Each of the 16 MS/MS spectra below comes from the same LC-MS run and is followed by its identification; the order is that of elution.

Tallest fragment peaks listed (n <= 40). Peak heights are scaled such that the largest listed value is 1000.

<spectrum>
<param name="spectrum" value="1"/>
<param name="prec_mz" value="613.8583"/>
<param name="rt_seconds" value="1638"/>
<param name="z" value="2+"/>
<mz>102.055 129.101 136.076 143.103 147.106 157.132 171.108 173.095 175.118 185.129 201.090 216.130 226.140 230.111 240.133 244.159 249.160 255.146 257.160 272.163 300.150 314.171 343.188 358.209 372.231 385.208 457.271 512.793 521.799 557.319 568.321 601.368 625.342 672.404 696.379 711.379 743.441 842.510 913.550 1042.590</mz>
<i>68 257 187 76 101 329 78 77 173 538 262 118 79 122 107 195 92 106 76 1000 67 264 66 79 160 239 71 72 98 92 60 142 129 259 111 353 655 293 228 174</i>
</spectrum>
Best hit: LAEAVAATQKPK
Estimated probability: 0.99
Molecular formula: C54H95N15O17
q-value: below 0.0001
Order not fixed by the main ion series: T8-K12
Ion assignments:
mz,ion
102.055,immonium E
129.101,y1-H2O
157.132,a2
185.129,b2
230.111,int(TQ)
257.160,int(QK)
314.171,b3
358.209,int(TQK)
385.208,b4
512.793,y10-H2O 2+
521.799,y10 2+
557.319,y11 2+
601.368,y5
672.404,y6
743.441,y7
842.510,y8
913.550,y9
1042.590,y10

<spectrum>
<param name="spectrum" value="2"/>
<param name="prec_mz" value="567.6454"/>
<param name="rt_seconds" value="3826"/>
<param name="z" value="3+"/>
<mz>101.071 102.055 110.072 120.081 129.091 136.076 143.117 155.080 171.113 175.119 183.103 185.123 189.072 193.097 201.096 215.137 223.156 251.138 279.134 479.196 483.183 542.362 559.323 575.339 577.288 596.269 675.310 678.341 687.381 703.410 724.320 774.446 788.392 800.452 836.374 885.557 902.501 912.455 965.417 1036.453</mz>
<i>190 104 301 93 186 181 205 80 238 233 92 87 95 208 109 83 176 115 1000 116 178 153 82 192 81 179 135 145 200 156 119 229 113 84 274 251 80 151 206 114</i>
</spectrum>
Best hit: HPDEPVLLEEPGIKK
Estimated probability: 0.90
Molecular formula: C77H125N19O24
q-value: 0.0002
Order not fixed by the main ion series: H1-E4, P5-V6, P11-K15
Ion assignments:
mz,ion
102.055,immonium E
110.072,immonium H
479.196,b4
542.362,y5
675.310,b6
788.392,b7
800.452,y7
Probable co-eluting peptide: HTDELQAQAQSSLLR (3+, m/z 566.29): y1 175.119, b4 483.183, b5 596.269, y6 703.410, y7 774.446, y8 902.501

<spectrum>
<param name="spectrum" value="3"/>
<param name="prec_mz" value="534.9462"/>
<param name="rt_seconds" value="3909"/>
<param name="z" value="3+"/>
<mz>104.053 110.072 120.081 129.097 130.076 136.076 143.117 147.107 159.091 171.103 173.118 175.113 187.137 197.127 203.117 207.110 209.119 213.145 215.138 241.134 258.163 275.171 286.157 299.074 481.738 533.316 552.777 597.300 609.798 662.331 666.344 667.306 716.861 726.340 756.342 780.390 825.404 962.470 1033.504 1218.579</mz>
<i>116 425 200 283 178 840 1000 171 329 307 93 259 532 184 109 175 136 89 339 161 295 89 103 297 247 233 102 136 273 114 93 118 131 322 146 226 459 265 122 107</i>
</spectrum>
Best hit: GITINAAHVEYSTAR
Estimated probability: 0.99
Molecular formula: C69H111N21O23
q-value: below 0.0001
Order not fixed by the main ion series: G1-I2, Y11-R15
Ion assignments:
mz,ion
110.072,immonium H
136.076,immonium Y
143.117,a2
197.127,int(IT-H2O)
215.138,int(IT)
481.738,y8 2+
552.777,y10 2+
597.300,y5
609.798,y11 2+
666.344,y12 2+
716.861,y13 2+
726.340,y6
825.404,y7
962.470,y8
1033.504,y9
1218.579,y11

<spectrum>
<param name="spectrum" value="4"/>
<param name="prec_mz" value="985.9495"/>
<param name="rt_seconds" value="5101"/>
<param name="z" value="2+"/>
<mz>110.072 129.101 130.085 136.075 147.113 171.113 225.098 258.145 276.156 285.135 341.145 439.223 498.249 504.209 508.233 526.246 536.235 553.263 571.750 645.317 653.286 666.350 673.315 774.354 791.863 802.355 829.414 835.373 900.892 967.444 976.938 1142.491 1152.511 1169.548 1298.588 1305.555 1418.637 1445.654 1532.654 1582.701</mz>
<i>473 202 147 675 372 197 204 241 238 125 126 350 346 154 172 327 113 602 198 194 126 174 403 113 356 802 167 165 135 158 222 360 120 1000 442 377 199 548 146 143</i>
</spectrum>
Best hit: VAMSHFEPNEYINYEK
Estimated probability: 0.99
Molecular formula: C89H127N21O28S
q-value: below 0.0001
Order not fixed by the main ion series: V1-A2, P8-E10
Ion assignments:
mz,ion
110.072,immonium H
129.101,y1-H2O
130.085,y1-NH3
136.075,immonium Y
147.113,y1
171.113,b2
225.098,int(SH)
258.145,y2-H2O
276.156,y2
285.135,int(HF)
341.145,int(EPN)
439.223,y3
498.249,a5
504.209,int(PNEY)
508.233,b5-H2O
526.246,b5
536.235,y4-NH3
553.263,y4
571.750,b10 2+
645.317,a6
653.286,b11 2+
666.350,y5
673.315,b6
791.863,y12 2+
802.355,b7
829.414,y6
835.373,y13 2+
900.892,y14 2+
976.938,p-H2O 2+
1142.491,b10
1152.511,y9-NH3
1169.548,y9
1298.588,y10
1305.555,b11
1418.637,b12
1445.654,y11
1582.701,y12

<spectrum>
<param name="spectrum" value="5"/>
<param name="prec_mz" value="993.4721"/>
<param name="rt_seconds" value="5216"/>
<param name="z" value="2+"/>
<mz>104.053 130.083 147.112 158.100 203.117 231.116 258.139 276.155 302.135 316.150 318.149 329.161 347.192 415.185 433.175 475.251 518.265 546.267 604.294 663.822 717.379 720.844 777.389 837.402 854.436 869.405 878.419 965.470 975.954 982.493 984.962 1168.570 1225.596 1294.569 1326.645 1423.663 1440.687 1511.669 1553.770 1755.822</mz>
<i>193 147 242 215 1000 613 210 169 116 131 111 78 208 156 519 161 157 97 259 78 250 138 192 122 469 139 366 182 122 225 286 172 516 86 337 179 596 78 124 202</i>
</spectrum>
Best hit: MVSDINTGWQHLEQAEK
Estimated probability: 0.99
Molecular formula: C85H132N24O29S
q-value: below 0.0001
Order not fixed by the main ion series: M1-V2
Ion assignments:
mz,ion
104.053,immonium M
147.112,y1
231.116,b2
276.155,y2
302.135,int(VSD)
316.150,int(SDI)
318.149,b3
347.192,y3
433.175,b4
475.251,y4
604.294,y5
663.822,y11 2+
717.379,y6
720.844,y12 2+
777.389,y13 2+
837.402,y7-NH3
854.436,y7
869.405,y15-H2O 2+
878.419,y15 2+
965.470,y8-NH3
982.493,y8
984.962,p-NH3 2+
1168.570,y9
1225.596,y10
1326.645,y11
1423.663,y12-NH3
1440.687,y12
1553.770,y13
1755.822,y15

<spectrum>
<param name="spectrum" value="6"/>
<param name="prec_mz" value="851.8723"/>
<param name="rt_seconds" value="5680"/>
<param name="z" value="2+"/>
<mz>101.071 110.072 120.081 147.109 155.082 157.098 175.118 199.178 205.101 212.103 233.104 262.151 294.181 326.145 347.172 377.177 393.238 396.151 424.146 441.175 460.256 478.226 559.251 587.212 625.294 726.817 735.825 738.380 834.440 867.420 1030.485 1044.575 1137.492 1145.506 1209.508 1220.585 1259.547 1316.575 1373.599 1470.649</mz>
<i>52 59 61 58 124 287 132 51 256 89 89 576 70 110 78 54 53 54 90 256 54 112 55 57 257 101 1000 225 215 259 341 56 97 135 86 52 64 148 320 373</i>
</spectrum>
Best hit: TMPGGNDYEIFTDSR
Estimated probability: 0.99
Molecular formula: C72H107N19O27S
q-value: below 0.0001
Order not fixed by the main ion series: T1-M2
Ion assignments:
mz,ion
120.081,immonium F
155.082,int(PG)
175.118,y1
205.101,a2
212.103,int(PGG)
262.151,y2
326.145,int(PGGN)
377.177,y3
441.175,int(PGGND)
478.226,y4
625.294,y5
726.817,y13-H2O 2+
735.825,y13 2+
738.380,y6
867.420,y7
1030.485,y8
1145.506,y9
1259.547,y10
1316.575,y11
1373.599,y12
1470.649,y13

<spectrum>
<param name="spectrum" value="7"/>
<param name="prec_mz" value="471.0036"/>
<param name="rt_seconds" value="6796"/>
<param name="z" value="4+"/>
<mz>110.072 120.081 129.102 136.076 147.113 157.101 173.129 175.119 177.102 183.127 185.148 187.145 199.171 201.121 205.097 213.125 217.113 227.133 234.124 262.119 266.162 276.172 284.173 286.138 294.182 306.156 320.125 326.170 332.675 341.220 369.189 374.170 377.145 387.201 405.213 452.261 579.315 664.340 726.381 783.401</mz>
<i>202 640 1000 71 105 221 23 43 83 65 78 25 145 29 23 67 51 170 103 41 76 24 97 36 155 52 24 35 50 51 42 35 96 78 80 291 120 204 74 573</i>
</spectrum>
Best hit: EKFPEVIINFPDPAHK
Estimated probability: 0.90
Molecular formula: C89H133N21O24
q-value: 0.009
Order not fixed by the main ion series: E1-F3, P4-F10, P11-D12, P13-A14
Ion assignments:
mz,ion
110.072,immonium H
120.081,immonium F
129.102,y1-H2O
147.113,y1
266.162,y2-H2O
284.173,y2
306.156,int(PAH)
326.170,int(PEV)
332.675,y6 2+
341.220,int(IIN)
374.170,int(FPE)
387.201,b3-H2O
405.213,b3
452.261,y4
664.340,y6

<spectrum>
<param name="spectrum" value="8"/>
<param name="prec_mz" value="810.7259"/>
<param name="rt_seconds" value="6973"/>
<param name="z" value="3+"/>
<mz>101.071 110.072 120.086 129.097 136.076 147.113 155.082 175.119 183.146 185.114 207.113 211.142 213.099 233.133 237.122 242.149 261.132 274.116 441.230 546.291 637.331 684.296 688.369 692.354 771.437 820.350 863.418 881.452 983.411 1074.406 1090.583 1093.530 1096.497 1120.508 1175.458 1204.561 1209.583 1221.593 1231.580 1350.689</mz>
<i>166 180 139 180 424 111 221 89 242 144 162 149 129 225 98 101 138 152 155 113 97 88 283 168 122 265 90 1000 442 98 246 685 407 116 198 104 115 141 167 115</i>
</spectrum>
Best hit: KGGETSEMYIIQPDPFTTPYR
Estimated probability: 0.90
Molecular formula: C109H164N26O35S
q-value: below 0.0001
Order not fixed by the main ion series: K1-T5, S6-M8, P13-D14, P15-F16, T17-Y20
Ion assignments:
mz,ion
101.071,immonium Q
136.076,immonium Y
175.119,y1
237.122,b5 2+
242.149,int(IQ)
441.230,y7 2+
637.331,y5
820.350,b8
881.452,y7
983.411,b9
1093.530,y9
1096.497,b10
1204.561,y10-NH3
1209.583,b11
1221.593,y10

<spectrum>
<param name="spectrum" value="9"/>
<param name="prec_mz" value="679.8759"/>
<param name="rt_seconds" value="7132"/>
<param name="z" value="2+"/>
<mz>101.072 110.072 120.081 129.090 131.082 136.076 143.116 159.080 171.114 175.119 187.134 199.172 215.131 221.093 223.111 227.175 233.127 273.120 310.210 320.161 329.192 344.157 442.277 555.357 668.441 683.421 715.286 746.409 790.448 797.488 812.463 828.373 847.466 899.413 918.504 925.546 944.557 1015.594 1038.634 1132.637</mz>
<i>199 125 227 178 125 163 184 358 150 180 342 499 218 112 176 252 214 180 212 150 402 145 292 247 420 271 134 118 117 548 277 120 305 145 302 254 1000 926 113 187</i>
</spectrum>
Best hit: ASGQAFELILGPR
Estimated probability: 0.99
Molecular formula: C61H99N17O18
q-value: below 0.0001
Order not fixed by the main ion series: A1-Q4, G11-P12
Ion assignments:
mz,ion
101.072,immonium Q
120.081,immonium F
131.082,a2
171.114,int(LG)
175.119,y1
273.120,int(SGQ)
329.192,y3
344.157,b4
442.277,y4
555.357,y5
668.441,y6
797.488,y7
944.557,y8
1015.594,y9
Probable co-eluting peptide: IITLAGPTNAIFK (2+, m/z 679.91): b2 227.175, y7 790.448, y8 847.466, y9 918.504, y11 1132.637

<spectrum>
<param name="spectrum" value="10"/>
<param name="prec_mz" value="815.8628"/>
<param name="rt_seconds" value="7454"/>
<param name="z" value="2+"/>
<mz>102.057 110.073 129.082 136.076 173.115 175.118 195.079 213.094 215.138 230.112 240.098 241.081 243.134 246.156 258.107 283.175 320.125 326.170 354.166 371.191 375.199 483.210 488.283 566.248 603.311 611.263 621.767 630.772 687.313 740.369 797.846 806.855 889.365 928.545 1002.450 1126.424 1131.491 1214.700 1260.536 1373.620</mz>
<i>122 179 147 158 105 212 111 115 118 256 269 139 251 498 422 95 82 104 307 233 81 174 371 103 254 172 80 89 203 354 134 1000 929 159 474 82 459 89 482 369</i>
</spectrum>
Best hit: QELEEIC[Methylthio]HDLEAR
Estimated probability: 0.99
Molecular formula: C66H107N19O25S2
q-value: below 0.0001
Order not fixed by the main ion series: Q1-E2
Ion assignments:
mz,ion
110.073,immonium H
175.118,y1
215.138,int(EL-CO)
230.112,a2
240.098,b2-H2O
241.081,b2-NH3
243.134,int(EL)
246.156,y2
258.107,b2
354.166,b3-NH3
371.191,b3
375.199,y3
483.210,b4-NH3
488.283,y4
566.248,y9 2+
603.311,y5
611.263,b5-H2O
621.767,y10-H2O 2+
630.772,y10 2+
687.313,y11 2+
740.369,y6
806.855,p-H2O 2+
889.365,y7
1002.450,y8
1126.424,b9-NH3
1131.491,y9
1260.536,y10
1373.620,y11

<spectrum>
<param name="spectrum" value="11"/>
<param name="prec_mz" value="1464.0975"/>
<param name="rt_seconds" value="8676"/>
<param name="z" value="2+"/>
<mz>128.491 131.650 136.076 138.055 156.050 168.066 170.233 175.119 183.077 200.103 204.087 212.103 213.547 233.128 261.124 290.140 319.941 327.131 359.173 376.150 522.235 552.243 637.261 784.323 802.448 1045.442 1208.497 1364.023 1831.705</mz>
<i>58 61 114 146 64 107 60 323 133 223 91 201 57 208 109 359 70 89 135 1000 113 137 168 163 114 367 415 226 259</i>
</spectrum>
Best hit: AQPYDPNFYDETYDYGGFTMFDDR
Estimated probability: 0.90
Molecular formula: C133H171N29O45S
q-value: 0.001
Order not fixed by the main ion series: A1-Q2, P3-Y9, D10-D14, G16-F18, T19-M20, F21-D23
Ion assignments:
mz,ion
136.076,immonium Y
175.119,y1
183.077,b2-NH3
200.103,b2
327.131,int(DPN)
359.173,int(PNF)
376.150,int(PYD)
522.235,int(PNFY)
552.243,y4
637.261,int(PNFYD)
784.323,y6
1045.442,y9
1208.497,y10
1831.705,y15

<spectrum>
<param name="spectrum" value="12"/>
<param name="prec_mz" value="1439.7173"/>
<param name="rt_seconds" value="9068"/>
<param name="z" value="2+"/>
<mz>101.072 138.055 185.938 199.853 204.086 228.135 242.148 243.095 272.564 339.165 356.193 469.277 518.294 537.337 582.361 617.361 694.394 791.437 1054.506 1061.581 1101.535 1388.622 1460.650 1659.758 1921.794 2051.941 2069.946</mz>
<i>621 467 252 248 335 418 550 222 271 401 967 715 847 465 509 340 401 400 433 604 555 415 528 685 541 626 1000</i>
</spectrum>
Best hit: ILQNLQVFDFSLTEEEMSHVGSLNK
Estimated probability: 0.90
Molecular formula: C127H200N32O42S
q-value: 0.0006
Order not fixed by the main ion series: I1-N4, Q6-V7, F8-E15, E16-H19, G21-K25
Ion assignments:
mz,ion
101.072,immonium Q
356.193,int(LQN)
469.277,b4
518.294,y5
582.361,b5
617.361,y6
1101.535,y10
2051.941,y18-H2O
2069.946,y18

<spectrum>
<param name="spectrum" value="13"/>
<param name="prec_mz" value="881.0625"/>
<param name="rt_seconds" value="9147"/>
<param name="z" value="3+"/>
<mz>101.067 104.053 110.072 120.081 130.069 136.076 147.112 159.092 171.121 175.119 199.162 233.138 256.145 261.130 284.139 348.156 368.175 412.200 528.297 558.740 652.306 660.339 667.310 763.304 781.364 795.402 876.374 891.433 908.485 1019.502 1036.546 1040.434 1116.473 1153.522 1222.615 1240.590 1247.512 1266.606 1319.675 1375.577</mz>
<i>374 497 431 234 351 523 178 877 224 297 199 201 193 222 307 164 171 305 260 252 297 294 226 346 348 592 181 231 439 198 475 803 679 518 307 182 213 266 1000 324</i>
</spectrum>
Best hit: MVHNGIEYGDMQLIC[Methylthio]EAYHLMK
Estimated probability: 0.90
Molecular formula: C114H177N29O33S5
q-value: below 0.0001
Order not fixed by the main ion series: M1-H3, N4-E7, Y8-D10, E16-Y18, H19-M21
Ion assignments:
mz,ion
104.053,immonium M
110.072,immonium H
136.076,immonium Y
147.112,y1
261.130,y2-NH3
368.175,b3
528.297,y4
558.740,b10 2+
781.364,b7
891.433,y7
1040.434,y8
1116.473,b10
1153.522,y9
1247.512,b11
1266.606,y10
1375.577,b12

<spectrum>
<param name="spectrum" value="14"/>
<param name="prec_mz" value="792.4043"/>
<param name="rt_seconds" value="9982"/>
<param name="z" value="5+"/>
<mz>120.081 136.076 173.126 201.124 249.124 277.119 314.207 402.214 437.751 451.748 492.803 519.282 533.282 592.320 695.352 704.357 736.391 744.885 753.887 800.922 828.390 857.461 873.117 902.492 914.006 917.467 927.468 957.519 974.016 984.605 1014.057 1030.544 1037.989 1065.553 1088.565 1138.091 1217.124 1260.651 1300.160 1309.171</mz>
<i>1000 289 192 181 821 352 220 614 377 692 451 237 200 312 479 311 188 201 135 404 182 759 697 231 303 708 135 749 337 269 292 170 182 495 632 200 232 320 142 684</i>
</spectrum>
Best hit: FEPPLFHPNVYPSGTVC[Methylthio]LSILEEDKDWRPAITIK
Estimated probability: 0.90
Molecular formula: C183H277N43O51S2
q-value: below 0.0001
Order not fixed by the main ion series: F1-E2, P3-V10, G14-T15, E23-D26, W27-K34
Ion assignments:
mz,ion
120.081,immonium F
136.076,immonium Y
173.126,int(TV-CO)
201.124,int(TV)
249.124,a2
277.119,b2
314.207,int(LSI)
492.803,y8 2+
592.320,int(PPLFH)
736.391,y12 2+
800.922,y13 2+
857.461,y14 2+
873.117,y23 3+
914.006,y15 2+
927.468,y24 3+
957.519,y16 2+
984.605,y8
1014.057,y17 2+
1088.565,y18 2+
1138.091,y19 2+
1217.124,y21 2+
1260.651,y22 2+
1300.160,y23-H2O 2+
1309.171,y23 2+

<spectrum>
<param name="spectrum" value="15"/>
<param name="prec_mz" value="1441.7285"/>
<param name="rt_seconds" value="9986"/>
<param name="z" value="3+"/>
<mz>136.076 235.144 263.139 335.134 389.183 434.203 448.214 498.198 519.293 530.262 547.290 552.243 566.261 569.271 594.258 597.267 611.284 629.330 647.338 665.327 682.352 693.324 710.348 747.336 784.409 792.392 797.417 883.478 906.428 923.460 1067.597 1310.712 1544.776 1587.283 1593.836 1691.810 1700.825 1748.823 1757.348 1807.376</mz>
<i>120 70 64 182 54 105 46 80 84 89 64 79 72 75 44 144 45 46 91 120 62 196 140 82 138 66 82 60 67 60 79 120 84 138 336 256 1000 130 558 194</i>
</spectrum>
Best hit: VYGNYLVNPESGYNVSLLYDLENLPADKDAIVHQAGMLK
Estimated probability: 0.90
Molecular formula: C195H300N48O61S
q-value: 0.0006
Order not fixed by the main ion series: V1-Y2, G3-N4, V7-N8, P9-L24, P25-D27, K28-D29, A30-I31, H33-Q34, A35-K39
Ion assignments:
mz,ion
136.076,immonium Y
235.144,a2
263.139,b2
335.134,int(YGN)
434.203,b4
448.214,int(GNYL)
498.198,int(YGNY)
519.293,y5
569.271,a5
597.267,b5
682.352,a6
693.324,b6-NH3
710.348,b6
784.409,y7
792.392,b7-NH3
797.417,y15 2+
883.478,y8
906.428,b8-NH3
923.460,b8
1067.597,y10
1310.712,y12
1593.836,y15

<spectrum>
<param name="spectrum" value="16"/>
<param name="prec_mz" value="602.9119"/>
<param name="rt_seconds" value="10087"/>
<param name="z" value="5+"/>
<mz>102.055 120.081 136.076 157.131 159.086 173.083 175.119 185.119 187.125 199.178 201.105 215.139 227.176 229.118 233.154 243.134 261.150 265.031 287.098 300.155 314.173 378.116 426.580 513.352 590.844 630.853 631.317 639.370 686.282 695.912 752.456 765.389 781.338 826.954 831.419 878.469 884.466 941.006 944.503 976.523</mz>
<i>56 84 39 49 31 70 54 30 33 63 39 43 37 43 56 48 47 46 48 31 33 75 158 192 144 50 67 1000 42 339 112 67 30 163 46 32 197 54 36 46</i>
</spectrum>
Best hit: DGNASGTTLLEALDC[Methylthio]ILPPTRPTDKPLR
Estimated probability: 0.90
Molecular formula: C128H216N36O43S2
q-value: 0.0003
Order not fixed by the main ion series: D1-N3, A4-E11, P19-D24, K25-L27
Ion assignments:
mz,ion
102.055,immonium E
175.119,y1
215.139,int(TL)
227.176,int(LL)
229.118,int(LD)
243.134,int(LE)
265.031,int(DC[Methylthio])
287.098,b3
300.155,int(ALD)
314.173,int(LEA)
378.116,int(LDC[Methylthio])
426.580,y11 3+
513.352,y4
590.844,y10 2+
630.853,y11-NH3 2+
639.370,y11 2+
686.282,b8-H2O
695.912,y12 2+
752.456,y13 2+
826.954,y14 2+
884.466,y15 2+
941.006,y16 2+
976.523,y17 2+

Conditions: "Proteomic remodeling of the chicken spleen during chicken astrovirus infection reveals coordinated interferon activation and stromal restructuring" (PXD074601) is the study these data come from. The material is from Gallus gallus. Spleen homogenized in SDS buffer, FASP digestion with trypsin/LysC after TCEP reduction and MMTS alkylation; nanoAcquity UPLC RP-18 160 min gradient, Q Exactive, data-dependent top-12 MS/MS, label-free quantification. Experimental condition: strain: specific-pathogen-free White Leghorn; material: spleen; time: 4 days post-infection. Digestion of the proteins employed trypsin. What were the spectra measured on? Q Exactive.